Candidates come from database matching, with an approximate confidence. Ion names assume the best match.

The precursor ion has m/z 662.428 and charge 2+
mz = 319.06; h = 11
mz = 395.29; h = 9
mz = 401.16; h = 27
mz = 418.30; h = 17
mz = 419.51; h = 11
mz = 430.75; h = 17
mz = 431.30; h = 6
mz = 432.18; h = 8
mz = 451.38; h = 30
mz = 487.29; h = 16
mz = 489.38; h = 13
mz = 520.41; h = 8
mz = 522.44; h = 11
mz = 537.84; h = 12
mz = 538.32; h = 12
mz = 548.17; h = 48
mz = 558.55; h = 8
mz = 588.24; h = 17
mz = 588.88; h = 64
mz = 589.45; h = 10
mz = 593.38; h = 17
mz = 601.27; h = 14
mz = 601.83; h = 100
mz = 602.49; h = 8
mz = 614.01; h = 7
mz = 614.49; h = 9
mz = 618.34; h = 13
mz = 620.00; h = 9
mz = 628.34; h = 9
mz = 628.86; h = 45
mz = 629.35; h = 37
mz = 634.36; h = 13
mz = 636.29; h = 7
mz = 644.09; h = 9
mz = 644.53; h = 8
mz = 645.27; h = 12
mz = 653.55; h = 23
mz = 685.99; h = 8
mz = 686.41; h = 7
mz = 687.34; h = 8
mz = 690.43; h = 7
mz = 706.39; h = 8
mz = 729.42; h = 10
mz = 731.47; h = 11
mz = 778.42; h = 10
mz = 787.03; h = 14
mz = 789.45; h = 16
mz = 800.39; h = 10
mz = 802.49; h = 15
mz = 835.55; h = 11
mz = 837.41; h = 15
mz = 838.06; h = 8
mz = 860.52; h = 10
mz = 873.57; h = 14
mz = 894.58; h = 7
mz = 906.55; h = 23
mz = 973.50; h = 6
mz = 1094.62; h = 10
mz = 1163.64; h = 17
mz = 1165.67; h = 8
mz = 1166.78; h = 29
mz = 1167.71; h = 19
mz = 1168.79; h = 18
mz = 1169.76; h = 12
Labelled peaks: 451.38 -> y1 +K[TMTpro]; 522.44 -> y2 +A; 593.38 -> y3 +A; 706.39 -> y4 +L; 835.55 -> y5 +E; 906.55 -> y6 +A; 418.30 -> b1 +[TMTpro]-I; 489.38 -> b2 +A; 618.34 -> b3 +E; 731.47 -> b4 +L; 802.49 -> b5 +A; 873.57 -> b6 +A; 653.55 -> prec-H2O^2
Peptide matches:
#1 [TMTpro]-IAELAAK[TMTpro] | likely
#2 [TMTpro]-LAELAAK[TMTpro] | long shot
The sequence fits with Ile and with Leu.
Precursor neutral mass: 1322.841 Da

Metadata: The sample was sourced from Streptomyces formicae. Sample conditions: material: whole-cell biomass; medium: SFM agar; time: 5 days growth. Proteins were subjected to digestion with trypsin. Instrument and fragmentation method: Orbitrap Eclipse, CID. Fragment m/z values are accurate only to about 0.5.